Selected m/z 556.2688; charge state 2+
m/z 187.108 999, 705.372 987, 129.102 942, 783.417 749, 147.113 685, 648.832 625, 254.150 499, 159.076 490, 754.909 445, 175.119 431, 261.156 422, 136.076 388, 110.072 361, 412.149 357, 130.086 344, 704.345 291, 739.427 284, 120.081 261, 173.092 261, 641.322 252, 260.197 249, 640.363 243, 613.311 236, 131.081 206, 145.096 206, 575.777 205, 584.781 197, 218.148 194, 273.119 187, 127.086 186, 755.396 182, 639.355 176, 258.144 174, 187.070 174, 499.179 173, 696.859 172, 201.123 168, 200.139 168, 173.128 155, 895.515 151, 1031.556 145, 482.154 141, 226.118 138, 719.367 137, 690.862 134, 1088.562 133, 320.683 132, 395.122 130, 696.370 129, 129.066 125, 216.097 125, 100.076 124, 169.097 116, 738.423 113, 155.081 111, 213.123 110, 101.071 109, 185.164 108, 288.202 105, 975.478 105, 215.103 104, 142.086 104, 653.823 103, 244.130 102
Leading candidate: ATVLDLSC(triox)NK
Confidence in the match: fairly confident, 90%
Modifications: trioxidation on C8 | Elemental formula: C44H78N12O19S | Theoretical neutral mass: 1110.5227 Da | Mass error: +0.3 ppm | Intensity explained: 26% | Bond coverage: 5 of 9 | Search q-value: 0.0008 | From protein: Leucine-rich repeat-containing protein 59 (Lrrc59, Q922Q8) | Residues: 41-50 | Organism: Mus musculus | Order not shown by the fragments: A1-T2, V3-L6
Peak annotations: {"y1-H2O": 129.102, "y1-NH3": 130.086, "a2": 145.096, "y1": 147.113, "b2-H2O": 155.081, "b2": 173.092, "y2-NH3": 244.130, "b3-H2O": 254.150, "y2": 261.156, "y3-NH3": 395.122, "y3": 412.149, "y4-NH3": 482.154, "y4": 499.179}

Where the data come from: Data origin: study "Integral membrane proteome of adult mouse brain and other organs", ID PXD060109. Source species: Mus musculus. The sample: genotype: wild type; material: bladder; extract: integral membrane fraction (carbonate-extracted); time: adult. The proteins had been digested by trypsin.